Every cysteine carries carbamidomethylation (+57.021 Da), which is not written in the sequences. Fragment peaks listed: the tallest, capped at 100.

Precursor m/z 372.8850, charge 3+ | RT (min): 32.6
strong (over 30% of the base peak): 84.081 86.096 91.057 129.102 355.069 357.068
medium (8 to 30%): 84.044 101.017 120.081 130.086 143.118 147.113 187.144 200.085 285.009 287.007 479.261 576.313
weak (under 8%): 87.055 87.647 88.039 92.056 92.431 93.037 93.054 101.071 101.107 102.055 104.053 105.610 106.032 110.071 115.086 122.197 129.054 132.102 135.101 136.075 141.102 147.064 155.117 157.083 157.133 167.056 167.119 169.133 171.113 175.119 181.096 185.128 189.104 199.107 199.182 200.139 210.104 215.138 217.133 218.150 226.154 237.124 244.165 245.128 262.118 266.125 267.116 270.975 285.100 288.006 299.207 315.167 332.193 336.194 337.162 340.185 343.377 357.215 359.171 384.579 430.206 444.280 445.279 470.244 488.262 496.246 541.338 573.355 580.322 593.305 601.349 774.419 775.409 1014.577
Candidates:
1. TLKPTPFNAK - almost certain
Modifications: none
Precursor mass error: -0.6 ppm
Bonds covered: 7 of 9
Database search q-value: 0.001
Source protein: Beta-ketoacyl-[acyl-carrier-protein] synthase III (fabH, O24994)
Precursor neutral mass: 1115.633 Da
Fragment ions:
- 84.081: Imm-K-17
- 86.096: Imm-L/I
- 87.055: Imm-N
- 101.107: Imm-K
- 120.081: Imm-F
- 129.102: y1-18
- 130.086: y1-17
- 147.113: y1
- 187.144: a2
- 200.139: y2-18
- 215.138: b2
- 218.150: y2
- 315.167: y3-17
- 332.193: y3
- 359.171: int PFN
- 430.206: int PFNA
- 479.261: y4
- 541.338: b5
- 576.313: y5
- 774.419: y7

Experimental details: The sample: organism: Helicobacter pylori. Cleavage enzyme: trypsin.